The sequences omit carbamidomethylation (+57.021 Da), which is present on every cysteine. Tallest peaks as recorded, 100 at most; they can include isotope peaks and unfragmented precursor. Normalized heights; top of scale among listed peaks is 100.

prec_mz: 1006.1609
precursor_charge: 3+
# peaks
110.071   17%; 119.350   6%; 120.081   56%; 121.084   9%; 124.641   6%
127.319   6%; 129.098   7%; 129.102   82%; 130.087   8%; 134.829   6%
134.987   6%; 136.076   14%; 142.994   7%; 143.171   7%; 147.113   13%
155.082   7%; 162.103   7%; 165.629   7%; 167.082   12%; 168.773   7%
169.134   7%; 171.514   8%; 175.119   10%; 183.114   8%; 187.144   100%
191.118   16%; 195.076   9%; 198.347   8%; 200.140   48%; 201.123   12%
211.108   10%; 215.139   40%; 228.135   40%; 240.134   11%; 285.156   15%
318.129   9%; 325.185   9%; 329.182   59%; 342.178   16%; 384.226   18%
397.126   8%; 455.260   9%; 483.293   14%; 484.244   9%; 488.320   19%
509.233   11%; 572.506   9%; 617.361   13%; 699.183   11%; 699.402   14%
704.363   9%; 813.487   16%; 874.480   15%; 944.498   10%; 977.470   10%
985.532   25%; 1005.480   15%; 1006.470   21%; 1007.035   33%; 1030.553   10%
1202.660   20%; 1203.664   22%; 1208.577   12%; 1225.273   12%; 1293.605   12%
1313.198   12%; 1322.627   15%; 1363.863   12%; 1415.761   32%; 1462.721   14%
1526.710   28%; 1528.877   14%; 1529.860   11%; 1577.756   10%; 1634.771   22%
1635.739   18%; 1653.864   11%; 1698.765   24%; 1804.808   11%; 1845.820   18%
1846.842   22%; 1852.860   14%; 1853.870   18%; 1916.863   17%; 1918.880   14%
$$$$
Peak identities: nothing assigned
Top hit: not identified
Observed mass: 3015.461 Da

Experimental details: The sample was taken from Borreliella burgdorferi. Cultured spirochetes; membrane proteins enriched by surface biotinylation, total proteome fractionated by high pH reversed-phase chromatography; tryptic digests analysed by LC-MS/MS (Q Exactive and other instruments). Experimental condition: run type: fraction series; strain: B31-5A4; extract: total proteome, high pH reversed-phase fractionation; fraction: fraction 4.